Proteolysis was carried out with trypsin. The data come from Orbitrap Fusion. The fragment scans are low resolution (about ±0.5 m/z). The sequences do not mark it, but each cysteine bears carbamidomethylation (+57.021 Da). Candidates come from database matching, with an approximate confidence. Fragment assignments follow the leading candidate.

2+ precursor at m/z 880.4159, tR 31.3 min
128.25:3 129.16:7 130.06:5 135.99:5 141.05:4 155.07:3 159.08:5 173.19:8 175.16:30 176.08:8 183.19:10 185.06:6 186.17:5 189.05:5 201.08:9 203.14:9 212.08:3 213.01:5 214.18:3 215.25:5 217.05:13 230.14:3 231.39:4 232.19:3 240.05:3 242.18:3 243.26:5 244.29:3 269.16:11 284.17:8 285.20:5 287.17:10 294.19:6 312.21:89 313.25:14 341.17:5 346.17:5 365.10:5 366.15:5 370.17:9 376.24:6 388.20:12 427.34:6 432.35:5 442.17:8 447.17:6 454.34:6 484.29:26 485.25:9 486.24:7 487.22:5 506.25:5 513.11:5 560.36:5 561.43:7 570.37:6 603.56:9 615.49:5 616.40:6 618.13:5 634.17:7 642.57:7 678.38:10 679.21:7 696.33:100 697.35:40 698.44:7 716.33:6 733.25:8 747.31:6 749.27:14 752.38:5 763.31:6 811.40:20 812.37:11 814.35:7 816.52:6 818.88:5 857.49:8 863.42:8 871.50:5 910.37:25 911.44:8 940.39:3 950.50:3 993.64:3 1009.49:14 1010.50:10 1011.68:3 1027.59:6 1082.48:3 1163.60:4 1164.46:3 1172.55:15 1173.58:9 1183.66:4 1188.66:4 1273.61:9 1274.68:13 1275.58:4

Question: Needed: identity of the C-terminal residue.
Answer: Arginine (R).

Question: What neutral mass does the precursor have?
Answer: The m/z less the proton mass (1.00728), all multiplied by 2, is 1758.817 Da.

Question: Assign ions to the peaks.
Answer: y1+ +R (175.16), y2+ +H (312.21), y3+ +D (427.34), y4+ +G (484.29), y6+ +PD (696.33), y7+ +D (811.40), y8+ +V (910.37), y9+ +V (1009.49), y10+ +Y (1172.55), y11+ +T (1273.61), b2+ +VT (201.08), y2-H2O+ (294.19), y6-H2O+ (678.38), b2-H2O+ (183.19), b3-H2O+ (284.17), b4-H2O+ (341.17), b6-H2O+ (570.37), a2+ (173.19), a6+ (560.36), y4+ 13C (485.25), y6+ 13C (697.35), y7+ 13C (812.37), y8+ 13C (911.44), y9+ 13C (1010.50), y10+ 13C (1173.58)

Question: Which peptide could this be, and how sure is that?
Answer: VTTGQTYVVDPDGDHR (99%)

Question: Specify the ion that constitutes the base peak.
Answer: The ion y6+ gives the peak at m/z 696.33; it corresponds to the last 6 residues (PDGDHR), charge 1+.